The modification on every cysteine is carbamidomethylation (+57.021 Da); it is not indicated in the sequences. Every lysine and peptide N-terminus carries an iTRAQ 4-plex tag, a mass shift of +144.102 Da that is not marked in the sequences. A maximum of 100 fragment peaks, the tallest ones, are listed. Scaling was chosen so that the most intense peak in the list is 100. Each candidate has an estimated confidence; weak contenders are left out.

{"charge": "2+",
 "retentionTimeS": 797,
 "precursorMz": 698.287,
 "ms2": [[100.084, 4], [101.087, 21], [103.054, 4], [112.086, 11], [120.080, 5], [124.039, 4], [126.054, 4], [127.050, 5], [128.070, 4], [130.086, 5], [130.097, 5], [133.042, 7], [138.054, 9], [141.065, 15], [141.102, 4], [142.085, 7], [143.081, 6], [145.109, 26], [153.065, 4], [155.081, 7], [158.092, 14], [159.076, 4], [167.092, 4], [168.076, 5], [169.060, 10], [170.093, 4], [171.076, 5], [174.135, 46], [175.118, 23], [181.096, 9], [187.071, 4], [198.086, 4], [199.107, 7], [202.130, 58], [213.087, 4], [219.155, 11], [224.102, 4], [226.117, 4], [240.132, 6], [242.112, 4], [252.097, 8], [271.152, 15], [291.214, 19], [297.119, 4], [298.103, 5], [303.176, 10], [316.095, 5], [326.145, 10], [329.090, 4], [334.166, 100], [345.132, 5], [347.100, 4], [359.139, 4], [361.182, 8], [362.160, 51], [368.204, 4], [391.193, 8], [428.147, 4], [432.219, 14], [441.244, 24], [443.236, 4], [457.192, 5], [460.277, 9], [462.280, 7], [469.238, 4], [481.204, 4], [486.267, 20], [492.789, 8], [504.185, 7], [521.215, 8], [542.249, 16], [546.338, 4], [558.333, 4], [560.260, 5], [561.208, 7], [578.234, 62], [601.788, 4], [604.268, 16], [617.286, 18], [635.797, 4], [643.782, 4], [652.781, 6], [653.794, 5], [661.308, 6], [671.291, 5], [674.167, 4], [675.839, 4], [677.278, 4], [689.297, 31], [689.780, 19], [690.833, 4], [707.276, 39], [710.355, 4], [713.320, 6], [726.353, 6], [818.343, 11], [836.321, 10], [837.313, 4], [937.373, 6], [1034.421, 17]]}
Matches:
1. GCPTEEGCGER: 0.99
Molecular formula: C50[13C]3H86N17[15N]O22S2 | Calculated monoisotopic mass: 1394.5676 Da | Backbone bonds with an ion: 9 of 10 | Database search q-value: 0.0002 | Source protein: Complement component C7 (C7, P10643) | Protein's organism: Homo sapiens | Residues the ladder does not order: G9-E10
Explained peaks: y1 at 175.12, y3 at 361.18, y4 at 521.22, y5 at 578.23, y6 at 707.28, y7 at 836.32, y8 at 937.37, y9 at 1034.42, b1 at 202.13, b2 at 362.16, b4 at 560.26, b5 at 689.30, b6 at 818.34, y1-NH3 at 158.09, y4-NH3 at 504.19, y5-NH3 at 561.21, y6-H2O^2 at 345.13, b4-H2O at 542.25, b5-H2O at 671.29, a1 at 174.14, a2 at 334.17, a5 at 661.31, parent-NH3^2 at 689.78, int. EG-CO at 159.08, int. EG-H2O at 169.06, int. PT-H2O at 181.10, int. EG at 187.07, int. PT at 199.11, int. EGC-H2O at 329.09, int. EGC at 347.10, int. CPT at 359.14, int. PTEE at 457.19, immonium R-NH3 at 112.09, immonium C(cam) at 133.04, whole tag at 145.11

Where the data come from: In terms of species, the sample is from Homo sapiens. Enzymatic digestion was performed using trypsin. These are HCD spectra acquired on LTQ Orbitrap.